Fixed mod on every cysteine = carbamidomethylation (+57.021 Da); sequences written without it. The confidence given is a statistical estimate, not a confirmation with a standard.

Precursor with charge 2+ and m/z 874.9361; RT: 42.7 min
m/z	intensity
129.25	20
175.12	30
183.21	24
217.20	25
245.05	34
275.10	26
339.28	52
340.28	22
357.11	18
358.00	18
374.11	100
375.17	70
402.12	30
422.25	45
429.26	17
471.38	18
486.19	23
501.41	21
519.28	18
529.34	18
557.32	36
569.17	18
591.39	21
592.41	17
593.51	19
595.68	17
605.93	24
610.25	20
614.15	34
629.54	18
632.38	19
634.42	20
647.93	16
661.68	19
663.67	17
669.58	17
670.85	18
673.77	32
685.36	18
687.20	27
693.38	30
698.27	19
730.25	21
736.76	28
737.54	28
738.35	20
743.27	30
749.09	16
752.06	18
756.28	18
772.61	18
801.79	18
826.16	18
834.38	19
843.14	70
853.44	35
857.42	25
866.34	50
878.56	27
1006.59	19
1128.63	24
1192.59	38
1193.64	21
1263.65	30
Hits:
  FPLQAGEQGQTAVM[Oxidation]QK: 0.99
Elemental formula: C75H121N21O25S
Precursor error: +0.8 ppm
Cleavages seen: 10 of 15
Protein: Protein-export membrane protein SecF (secF, A0A1S1PA29)
Protein positions: 96-111
Species: Methylorubrum extorquens
Neutral mass: 1747.858 Da
Peaks accounted for: {"217.20": "a2", "245.05": "b2", "275.10": "y2", "358.00": "b3", "422.25": "y3", "486.19": "b4", "529.34": "a5", "557.32": "b5", "614.15": "b6", "632.38": "y12++", "693.38": "y6", "743.27": "b7", "853.44": "b8-H2O", "866.34": "parent-H2O++", "878.56": "y8", "1006.59": "y9", "1192.59": "y11", "1193.64": "y11 isotope", "1263.65": "y12"}

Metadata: The biological material was derived from Methylorubrum extorquens PA1. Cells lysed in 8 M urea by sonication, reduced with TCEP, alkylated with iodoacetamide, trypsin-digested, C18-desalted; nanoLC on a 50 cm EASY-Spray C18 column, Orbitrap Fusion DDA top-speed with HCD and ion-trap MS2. Recorded for this sample: strain: PA1; material: bacterial cells. Enzyme: trypsin. Fragment spectra were generated by HCD and measured on Orbitrap Fusion. MS2 resolution: low (0.5 m/z tolerance).